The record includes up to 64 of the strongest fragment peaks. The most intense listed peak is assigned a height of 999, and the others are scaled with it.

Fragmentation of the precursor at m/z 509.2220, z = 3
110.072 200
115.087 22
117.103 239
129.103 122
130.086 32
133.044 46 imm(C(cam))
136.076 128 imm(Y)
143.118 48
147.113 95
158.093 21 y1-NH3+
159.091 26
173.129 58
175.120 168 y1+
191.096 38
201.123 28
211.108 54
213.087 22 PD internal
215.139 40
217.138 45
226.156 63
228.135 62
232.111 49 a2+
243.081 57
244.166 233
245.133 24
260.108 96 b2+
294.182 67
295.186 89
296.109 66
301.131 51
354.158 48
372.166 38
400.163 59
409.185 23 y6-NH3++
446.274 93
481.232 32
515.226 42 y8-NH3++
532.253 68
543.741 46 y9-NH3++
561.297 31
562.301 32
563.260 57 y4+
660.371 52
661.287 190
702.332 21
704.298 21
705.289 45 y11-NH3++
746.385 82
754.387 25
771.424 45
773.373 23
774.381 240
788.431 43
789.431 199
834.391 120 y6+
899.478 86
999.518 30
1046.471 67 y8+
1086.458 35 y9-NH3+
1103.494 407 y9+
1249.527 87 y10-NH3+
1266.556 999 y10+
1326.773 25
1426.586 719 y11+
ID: VC(+57.02)YGPDRDEC(+57.02)VR
Reliability: firm, 99%
Close rivals: none
Modifications: carbamidomethylation on C2 and carbamidomethylation on C10
Calculated mass: 1524.6449 Da
Mass error: -0.5 ppm
Intensity explained: 50%
Cleavages seen: 7 of 11
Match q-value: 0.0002
Protein: F420-dependent glucose-6-phosphate dehydrogenase (fgd4, A0ABY3YWL5)
Location: 216-227
Neutral mass: 1524.644 Da
Residues whose order the peaks leave open: P5-D6, R7-D8, E9-V11

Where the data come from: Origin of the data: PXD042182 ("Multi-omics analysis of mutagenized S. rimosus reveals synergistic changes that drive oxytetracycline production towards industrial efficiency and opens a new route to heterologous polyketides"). Derived from Streptomyces rimosus subsp. rimosus. Peptides were generated by digestion with trypsin. What were the spectra measured on? Q Exactive HF. The software merged each recognised isotope cluster into one peak at charge 1.